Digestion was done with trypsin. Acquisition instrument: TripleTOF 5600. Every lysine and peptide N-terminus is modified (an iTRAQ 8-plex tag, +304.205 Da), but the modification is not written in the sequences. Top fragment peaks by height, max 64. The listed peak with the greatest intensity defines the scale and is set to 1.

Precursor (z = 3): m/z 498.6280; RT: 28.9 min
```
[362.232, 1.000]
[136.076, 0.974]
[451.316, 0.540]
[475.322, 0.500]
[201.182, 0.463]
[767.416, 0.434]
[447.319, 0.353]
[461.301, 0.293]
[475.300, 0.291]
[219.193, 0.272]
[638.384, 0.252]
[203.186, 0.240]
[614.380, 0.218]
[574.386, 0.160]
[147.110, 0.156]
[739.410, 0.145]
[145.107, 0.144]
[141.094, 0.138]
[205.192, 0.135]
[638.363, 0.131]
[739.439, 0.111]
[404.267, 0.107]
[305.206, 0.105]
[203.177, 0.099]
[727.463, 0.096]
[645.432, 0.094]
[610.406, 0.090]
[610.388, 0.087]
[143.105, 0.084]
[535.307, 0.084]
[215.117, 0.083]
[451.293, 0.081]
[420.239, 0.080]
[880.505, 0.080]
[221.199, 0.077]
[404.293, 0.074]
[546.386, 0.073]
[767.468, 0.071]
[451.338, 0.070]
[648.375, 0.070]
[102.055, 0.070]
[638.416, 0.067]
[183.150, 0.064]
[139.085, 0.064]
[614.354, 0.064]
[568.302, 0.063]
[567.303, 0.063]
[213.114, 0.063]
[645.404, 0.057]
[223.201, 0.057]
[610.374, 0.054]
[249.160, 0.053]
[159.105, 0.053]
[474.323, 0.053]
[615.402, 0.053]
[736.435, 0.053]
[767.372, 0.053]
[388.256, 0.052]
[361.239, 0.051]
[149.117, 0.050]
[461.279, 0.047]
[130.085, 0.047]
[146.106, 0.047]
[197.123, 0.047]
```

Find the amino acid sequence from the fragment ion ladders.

The precursor is at m/z 498.6280, its charge is 3+, and its neutral mass is 1492.862 Da.

In the y series, reading runs from the C-terminus and begins at water plus a proton (19.018):
y1 451.316: +432.298 = K(+304.21)
y2 614.380: +163.064 = Y
y3 727.463: +113.083 = L/I
The last y ion falls 766.41 short of MH+, which corresponds to an open gap

We read the b series from the N-terminus, starting from a proton (1.007):
b1 362.232: +361.225 = G with the terminal +304.21
b2 475.322: +113.090 = L/I
b3 638.384: +163.062 = Y
b4 767.416: +129.032 = E
b5 880.505: +113.089 = L/I
The gap from the last b ion to the whole peptide (MH+, less water) is 595.35, which corresponds to possibly K(+304.21) + Y (order not shown)

Assigned peptide GLYELYK, theoretical mass 1492.875 Da. The steps do not tell L from I, so the letters chosen there are not shown by the ladders.

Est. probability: 0.99
Assignments: 102.055 immonium E, 136.076 immonium Y, 305.206 intact tag, 362.232 b1, 420.239 y4-NH3^2, 447.319 a2, 451.316 y1, 475.322 b2, 610.388 a3, 614.380 y2, 638.384 b3, 727.463 y3, 767.416 b4, 880.505 b5